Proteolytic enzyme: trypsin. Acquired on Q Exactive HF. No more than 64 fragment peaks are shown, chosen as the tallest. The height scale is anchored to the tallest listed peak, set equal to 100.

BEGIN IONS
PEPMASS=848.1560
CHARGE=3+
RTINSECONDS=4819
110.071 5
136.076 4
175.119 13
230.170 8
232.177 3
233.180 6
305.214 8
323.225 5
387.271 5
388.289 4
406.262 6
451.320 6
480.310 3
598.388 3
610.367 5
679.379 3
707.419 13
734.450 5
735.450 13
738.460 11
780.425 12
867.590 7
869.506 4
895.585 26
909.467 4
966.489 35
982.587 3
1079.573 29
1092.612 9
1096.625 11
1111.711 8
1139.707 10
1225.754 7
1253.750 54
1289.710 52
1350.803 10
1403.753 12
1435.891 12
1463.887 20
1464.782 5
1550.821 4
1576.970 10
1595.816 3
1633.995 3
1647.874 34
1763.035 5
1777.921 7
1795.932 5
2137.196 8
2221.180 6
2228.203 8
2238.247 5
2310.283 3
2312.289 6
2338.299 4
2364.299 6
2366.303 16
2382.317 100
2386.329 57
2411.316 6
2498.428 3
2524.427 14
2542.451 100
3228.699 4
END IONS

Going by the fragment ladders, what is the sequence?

Precursor (3+) at m/z 848.1560: neutral mass 2541.446 Da.

y ladder, starting at 19.018 for water plus a proton, read from the C-terminus:
y1 175.119: +156.101 = R
y3 387.271: +212.152 = maybe L/I + V; order not shown
y5 679.379: +292.108 = maybe E + Y; order not shown
y6 780.425: +101.046 = T
y7 909.467: +129.042 = E
y8 966.489: +57.022 = G
y9 1079.573: +113.084 = L/I
y11 1289.710: +210.137 = maybe L/I + P; order not shown
y12 1403.753: +114.043 = N
y13 1550.821: +147.068 = F
y14 1647.874: +97.053 = P
y16 2137.196: +489.322 = maybe G + K(+304.21); order not shown
From the last y ion up to MH+: 405.26 = T with the terminal +304.21

With a proton (1.007) as the starting point, the b ladder from the N-terminus reads:
b1 406.262: +405.255 = T with the terminal +304.21
b3 895.585: +489.323 = maybe G + K(+304.21); order not shown
b5 1139.707: +244.122 = maybe F + P, or L/I + M; order not shown
b6 1253.750: +114.043 = N
b7 1350.803: +97.053 = P
b8 1463.887: +113.084 = L/I
b9 1576.970: +113.083 = L/I
b10 1633.995: +57.025 = G
b11 1763.035: +129.040 = E

Together the steps give [TMTpro]-T[489.323]PFNPLLGET[292.108][212.152]R, with each open stretch written as its mass. Leu and Ile weigh the same, so both are written L.

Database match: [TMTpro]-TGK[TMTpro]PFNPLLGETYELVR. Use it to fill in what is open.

The gap of 489.323 is GK[TMTpro], calculated 489.324.
The gap of 292.108 is YE, calculated 292.106.
The gap of 212.152 is LV, calculated 212.152.
Peptide mass: 2541.445 Da (calculated).

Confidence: 0.99
Peak labels: imm(Y) 136.076 | y1 175.119 | cleaved tag 305.214 | y3 387.271 | b1 406.262 | y5 679.379 | internal-GK[TMTpro]PF 734.450 | y6 780.425 | a3 867.590 | b3 895.585 | y7 909.467 | y8 966.489 | y9 1079.573 | a5 1111.711 | b5 1139.707 | a6 1225.754 | b6 1253.750 | y11 1289.710 | b7 1350.803 | y12 1403.753 | a8 1435.891 | b8 1463.887 | y13 1550.821 | b9 1576.970 | b10 1633.995 | y14 1647.874 | b11 1763.035 | y16 2137.196 | prec 2542.451